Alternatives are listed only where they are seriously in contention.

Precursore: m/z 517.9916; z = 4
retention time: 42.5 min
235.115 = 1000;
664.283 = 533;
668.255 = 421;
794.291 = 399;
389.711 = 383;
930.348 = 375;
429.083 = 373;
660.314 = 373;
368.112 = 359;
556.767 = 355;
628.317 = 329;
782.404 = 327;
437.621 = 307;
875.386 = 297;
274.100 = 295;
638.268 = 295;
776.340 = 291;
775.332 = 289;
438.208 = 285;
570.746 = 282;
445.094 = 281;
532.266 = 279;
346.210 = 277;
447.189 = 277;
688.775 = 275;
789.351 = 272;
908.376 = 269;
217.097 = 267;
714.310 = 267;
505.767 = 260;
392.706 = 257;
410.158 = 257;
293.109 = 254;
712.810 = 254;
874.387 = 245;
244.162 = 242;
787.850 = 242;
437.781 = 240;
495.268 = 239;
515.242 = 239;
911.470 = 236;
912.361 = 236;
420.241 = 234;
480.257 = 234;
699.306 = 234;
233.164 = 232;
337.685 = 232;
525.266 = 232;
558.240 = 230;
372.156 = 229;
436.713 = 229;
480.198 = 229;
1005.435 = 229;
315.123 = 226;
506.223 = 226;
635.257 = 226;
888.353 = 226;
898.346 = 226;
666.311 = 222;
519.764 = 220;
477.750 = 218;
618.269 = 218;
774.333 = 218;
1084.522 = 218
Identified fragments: 346.21 -> y(3), 532.27 -> y(5), 782.40 -> y(7), 438.21 -> y(11)(3+), 714.31 -> y(12)(2+), 787.85 -> y(13)(2+), 235.12 -> b(2), 495.27 -> b(4), 570.75 -> b(9)(2+), 712.81 -> b(11)(2+), 515.24 -> y(5)-NH3, 628.32 -> y(6)-NH3, 911.47 -> y(8)-H2O
Peptide call: PHIFFDDHMFHIEGAQK
Probability correct: 99%
Other contenders: none close
Mods: none; Precursor error: -12.2 ppm; Share of listed intensity explained: 23%; Measured neutral mass: 2067.937 Da; Order not fixed by the main ion series: P1-H2, I3-F4, D7-M9, E13-G14, A15-K17

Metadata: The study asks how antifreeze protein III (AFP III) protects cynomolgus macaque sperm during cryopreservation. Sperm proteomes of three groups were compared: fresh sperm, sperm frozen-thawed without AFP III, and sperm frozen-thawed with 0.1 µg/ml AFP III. Conditions of this sample: organism: Macaca fascicularis; material: sperm. Proteins were digested with trypsin. Instrument = timsTOF Pro.